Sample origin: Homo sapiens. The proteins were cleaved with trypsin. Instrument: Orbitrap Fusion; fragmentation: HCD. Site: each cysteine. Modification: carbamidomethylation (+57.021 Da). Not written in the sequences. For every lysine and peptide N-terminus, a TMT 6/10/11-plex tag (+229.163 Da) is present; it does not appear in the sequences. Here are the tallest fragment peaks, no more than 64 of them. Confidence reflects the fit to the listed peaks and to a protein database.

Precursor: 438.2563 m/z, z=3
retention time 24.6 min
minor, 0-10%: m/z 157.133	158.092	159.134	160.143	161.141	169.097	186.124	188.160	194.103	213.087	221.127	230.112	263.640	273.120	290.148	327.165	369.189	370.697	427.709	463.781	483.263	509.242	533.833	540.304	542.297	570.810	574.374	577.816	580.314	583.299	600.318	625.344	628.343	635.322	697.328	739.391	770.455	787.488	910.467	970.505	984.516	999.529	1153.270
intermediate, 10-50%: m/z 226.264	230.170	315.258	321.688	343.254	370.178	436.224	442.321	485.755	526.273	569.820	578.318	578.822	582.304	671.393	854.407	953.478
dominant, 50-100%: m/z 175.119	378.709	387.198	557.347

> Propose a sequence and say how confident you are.
IVDNVRPDR, 0.99

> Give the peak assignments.
175.119: y1
378.709: y6²⁺
557.347: b3
387.198: y3
343.254: b1
230.170: cleaved tag
671.393: b4
442.321: b2
485.755: y8²⁺
569.820: b8²⁺
315.258: a1
526.273: y4-NH3
953.478: y8-NH3
854.407: y7-NH3
321.688: y5²⁺
436.224: y7²⁺
463.781: b6²⁺
158.092: y1-NH3
739.391: y6-NH3
770.455: b5
369.189: y3-H2O
194.103: y3²⁺
273.120: y2-NH3
263.640: y4-NH3²⁺
625.344: y5-NH3
427.709: y7-NH3²⁺
290.148: y2
970.505: y8
213.087: internal-PD

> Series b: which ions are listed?
b1, b2, b3, b4, b5, b6 and b8.

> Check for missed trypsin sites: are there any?
No missed sites.